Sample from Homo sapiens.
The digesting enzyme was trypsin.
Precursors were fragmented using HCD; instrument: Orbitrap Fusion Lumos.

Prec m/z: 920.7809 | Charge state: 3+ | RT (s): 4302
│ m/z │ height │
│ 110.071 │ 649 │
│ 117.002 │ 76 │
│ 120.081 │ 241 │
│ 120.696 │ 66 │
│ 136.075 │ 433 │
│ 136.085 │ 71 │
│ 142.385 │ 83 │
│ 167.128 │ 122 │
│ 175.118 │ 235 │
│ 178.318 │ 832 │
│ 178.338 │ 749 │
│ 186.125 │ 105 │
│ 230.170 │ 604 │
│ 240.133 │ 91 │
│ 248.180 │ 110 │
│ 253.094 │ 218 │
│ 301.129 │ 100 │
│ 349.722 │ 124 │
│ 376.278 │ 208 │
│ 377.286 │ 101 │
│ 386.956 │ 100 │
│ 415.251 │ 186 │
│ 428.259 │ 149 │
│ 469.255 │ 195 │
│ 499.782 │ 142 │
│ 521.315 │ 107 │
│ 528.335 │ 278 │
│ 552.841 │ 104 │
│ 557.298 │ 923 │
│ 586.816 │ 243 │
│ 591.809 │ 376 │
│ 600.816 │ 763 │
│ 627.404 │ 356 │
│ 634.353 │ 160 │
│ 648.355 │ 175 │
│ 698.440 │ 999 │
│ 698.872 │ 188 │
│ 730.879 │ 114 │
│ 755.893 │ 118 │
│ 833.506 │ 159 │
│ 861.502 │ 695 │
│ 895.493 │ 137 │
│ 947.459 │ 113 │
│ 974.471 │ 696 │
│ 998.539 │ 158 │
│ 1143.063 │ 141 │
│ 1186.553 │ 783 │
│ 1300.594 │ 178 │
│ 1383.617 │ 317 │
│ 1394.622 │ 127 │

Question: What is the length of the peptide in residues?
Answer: 21 residues in total.

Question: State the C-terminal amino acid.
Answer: Arginine (R)

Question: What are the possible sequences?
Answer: [+229.1629]-ANIVAYHDSIM[+15.9949]NPDYNVEFFR 99%

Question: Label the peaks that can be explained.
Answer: 698.440 = b5, 557.298 = b8++, 1186.553 = y9, 600.816 = b9++, 974.471 = y7, 861.502 = b6, 110.071 = immonium H, 230.170 = tag ion, 136.075 = immonium Y, 591.809 = b9-H2O++, 627.404 = b4, 528.335 = b3, 120.081 = immonium F, 175.118 = y1, 253.094 = internal-HD, 469.255 = y3, 415.251 = b2, 1300.594 = y10, 648.355 = b10-H2O++, 833.506 = a6, 499.782 = b7++, 730.879 = b11++, 301.129 = internal-YH